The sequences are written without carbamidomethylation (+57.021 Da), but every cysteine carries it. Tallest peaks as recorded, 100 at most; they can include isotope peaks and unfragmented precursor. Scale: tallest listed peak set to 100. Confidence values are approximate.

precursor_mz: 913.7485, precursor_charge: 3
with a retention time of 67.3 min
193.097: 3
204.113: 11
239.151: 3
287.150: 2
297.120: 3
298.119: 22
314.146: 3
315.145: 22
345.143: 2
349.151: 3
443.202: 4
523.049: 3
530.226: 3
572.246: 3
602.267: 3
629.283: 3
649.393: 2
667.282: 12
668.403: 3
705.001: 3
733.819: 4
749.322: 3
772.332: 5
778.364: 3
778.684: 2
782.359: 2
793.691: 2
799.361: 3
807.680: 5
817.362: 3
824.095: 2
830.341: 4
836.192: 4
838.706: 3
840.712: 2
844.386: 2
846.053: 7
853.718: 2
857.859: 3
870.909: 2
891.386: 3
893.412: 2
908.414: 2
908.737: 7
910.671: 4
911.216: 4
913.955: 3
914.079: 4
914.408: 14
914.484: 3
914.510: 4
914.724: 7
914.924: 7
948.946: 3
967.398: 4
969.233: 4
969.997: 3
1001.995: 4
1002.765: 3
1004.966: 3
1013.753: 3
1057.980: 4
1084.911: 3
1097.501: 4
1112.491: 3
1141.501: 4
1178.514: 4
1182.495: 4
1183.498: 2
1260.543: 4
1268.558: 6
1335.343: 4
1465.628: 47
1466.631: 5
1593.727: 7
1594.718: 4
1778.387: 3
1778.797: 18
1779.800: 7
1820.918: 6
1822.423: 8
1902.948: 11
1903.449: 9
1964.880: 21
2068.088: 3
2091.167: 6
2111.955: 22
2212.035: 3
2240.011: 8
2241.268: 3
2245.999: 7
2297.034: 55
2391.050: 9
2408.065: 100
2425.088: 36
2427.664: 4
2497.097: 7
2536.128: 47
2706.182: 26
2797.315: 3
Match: WQQGQFWGQKPWSQHYHQGYY
Confidence in the match: 99%
Modifications: none | Elemental formula: C131H163N35O32 | Error: +1.2 ppm | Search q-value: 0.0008 | Taxon: Homo sapiens | Precursor neutral mass: 2738.224 Da | Residues the ladder does not order: W1-Q2, G8-Q9, P11-W12, S13-Q14, Q18-G19
Peak labels: 287.150 is a2; 298.119 is b2-NH3; 314.146 is int. QQG; 315.145 is b2; 345.143 is y2; 349.151 is int. QGY; 443.202 is b3; 530.226 is y4; 667.282 is y5; 830.341 is y6; 967.398 is y7; 1182.495 is y9; 1183.498 is y9+i; 1268.558 is y20-NH3^2; 1465.628 is y11; 1466.631 is y11+i; 1593.727 is y12; 1594.718 is y12+i; 1778.797 is y14; 1779.800 is y14+i; 1964.880 is y15; 2111.955 is y16; 2240.011 is y17; 2297.034 is y18; 2408.065 is y19-NH3; 2425.088 is y19; 2536.128 is y20-NH3

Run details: Sample: Homo sapiens. Measurement was carried out with no protease digestion. Acquisition instrument: Q Exactive HF.